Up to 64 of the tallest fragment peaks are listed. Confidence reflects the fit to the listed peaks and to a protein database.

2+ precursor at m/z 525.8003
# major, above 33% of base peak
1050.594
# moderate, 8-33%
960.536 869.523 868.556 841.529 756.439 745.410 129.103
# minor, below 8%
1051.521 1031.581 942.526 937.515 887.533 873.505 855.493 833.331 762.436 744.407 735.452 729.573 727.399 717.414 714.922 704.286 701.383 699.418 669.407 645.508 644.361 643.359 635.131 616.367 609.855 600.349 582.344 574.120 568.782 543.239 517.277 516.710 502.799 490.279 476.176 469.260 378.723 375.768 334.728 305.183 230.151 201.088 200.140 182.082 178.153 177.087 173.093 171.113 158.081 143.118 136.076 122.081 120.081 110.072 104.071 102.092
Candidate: LSDRKVGIY 90%
Chemical formula: C47H79N13O14
Monoisotopic mass: 1049.5869 Da
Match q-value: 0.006
Measured neutral mass: 1049.586 Da
Identified fragments: 1050.594: prec, 841.529: a8, 869.523: b8, 756.439: b7, 699.418: b6, 182.082: y1, 937.515: y8, 735.452: y6, 582.344: b5-H2O, 600.349: b5, 469.260: y8 2+, 136.076: imm(Y), 378.723: b7 2+

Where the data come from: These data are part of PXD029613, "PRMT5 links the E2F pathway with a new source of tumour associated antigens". Biological source: Homo sapiens. Conditions of this sample: strain: HCT116; material: colon cancer cells. Protease: none. Tandem mass spectra were obtained on Orbitrap Fusion Lumos.